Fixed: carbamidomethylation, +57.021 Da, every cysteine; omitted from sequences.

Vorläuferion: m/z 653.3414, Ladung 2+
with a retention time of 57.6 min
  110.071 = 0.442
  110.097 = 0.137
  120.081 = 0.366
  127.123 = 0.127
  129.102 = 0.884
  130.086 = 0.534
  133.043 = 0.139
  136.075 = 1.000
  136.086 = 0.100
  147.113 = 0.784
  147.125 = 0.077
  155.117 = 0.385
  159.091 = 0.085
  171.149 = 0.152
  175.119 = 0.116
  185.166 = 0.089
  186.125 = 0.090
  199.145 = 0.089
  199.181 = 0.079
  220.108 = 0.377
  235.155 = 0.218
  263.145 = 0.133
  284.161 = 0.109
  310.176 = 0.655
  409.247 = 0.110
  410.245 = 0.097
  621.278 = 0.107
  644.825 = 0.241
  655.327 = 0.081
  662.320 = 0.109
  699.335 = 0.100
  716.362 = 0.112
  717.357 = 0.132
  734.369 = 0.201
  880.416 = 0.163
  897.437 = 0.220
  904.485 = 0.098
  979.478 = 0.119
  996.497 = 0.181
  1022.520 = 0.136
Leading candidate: (+26)-KESYSIYVYK
Confidence: 0.80
Observed mass: 1304.668 Da
Ions assigned:
ion	m/z
y1	147.113
y2	310.176
y3	409.247
y8	1022.520
b1	155.117
b2	284.161
b5	621.278
b6	734.369
b7	897.437
b8	996.497
y1-H2O	129.102
y1-NH3	130.086
b6-H2O	716.362
b6-NH3	717.357
b7-NH3	880.416
b8-NH3	979.478
a1	127.123
prec-NH3^2+	644.825
immonium Y	136.075

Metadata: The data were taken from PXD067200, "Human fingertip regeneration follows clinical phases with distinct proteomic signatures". Sample organism: Homo sapiens. Recorded for this sample: material: wound fluid; clinical group: fingertip amputation wound; treatment: silicone finger cap. Enzyme used for proteolysis: trypsin. MS instrument: Q Exactive HF.